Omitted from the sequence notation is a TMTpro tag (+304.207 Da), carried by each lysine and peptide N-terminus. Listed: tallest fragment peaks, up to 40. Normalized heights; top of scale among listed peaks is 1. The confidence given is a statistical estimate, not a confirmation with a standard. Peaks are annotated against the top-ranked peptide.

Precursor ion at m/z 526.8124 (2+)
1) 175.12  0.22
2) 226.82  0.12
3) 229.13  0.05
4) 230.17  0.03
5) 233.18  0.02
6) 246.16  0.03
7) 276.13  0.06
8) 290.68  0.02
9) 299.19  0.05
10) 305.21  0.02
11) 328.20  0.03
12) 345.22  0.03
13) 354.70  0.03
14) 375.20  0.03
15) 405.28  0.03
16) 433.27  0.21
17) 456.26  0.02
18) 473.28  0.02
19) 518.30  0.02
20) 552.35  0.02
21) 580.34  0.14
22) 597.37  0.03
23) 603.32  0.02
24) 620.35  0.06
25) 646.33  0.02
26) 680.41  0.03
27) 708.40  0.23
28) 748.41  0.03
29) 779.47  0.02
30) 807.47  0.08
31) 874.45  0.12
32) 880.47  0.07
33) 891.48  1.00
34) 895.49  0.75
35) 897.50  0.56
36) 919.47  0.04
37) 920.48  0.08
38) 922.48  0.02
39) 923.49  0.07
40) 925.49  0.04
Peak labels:
| m/z | ion |
|---|---|
| 175.12 | y1 |
| 246.16 | y2 |
| 345.22 | y3 |
| 620.35 | y6 |
| 433.27 | b1 |
| 708.40 | b4 |
| 807.47 | b5 |
| 229.13 | y2-NH3 |
| 328.20 | y3-NH3 |
| 603.32 | y6-NH3 |
| 405.28 | a1 |
| 680.41 | a4 |
| 779.47 | a5 |
| 518.30 | precursor-NH3++ |
| 276.13 | internal GAF |
| 375.20 | internal GAFV |
| 305.21 | intact tag |
Possible sequences:
1. QGAFVAR (confidence 95%)
Mods: only the fixed ones; Molecular formula: C41[13C]7H78N12[15N]2O12; Theoretical neutral mass: 1051.6099 Da; Error: +0.3 ppm; Explained intensity: 26%

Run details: Proteins were subjected to digestion with trypsin. Acquired on Orbitrap Fusion Lumos.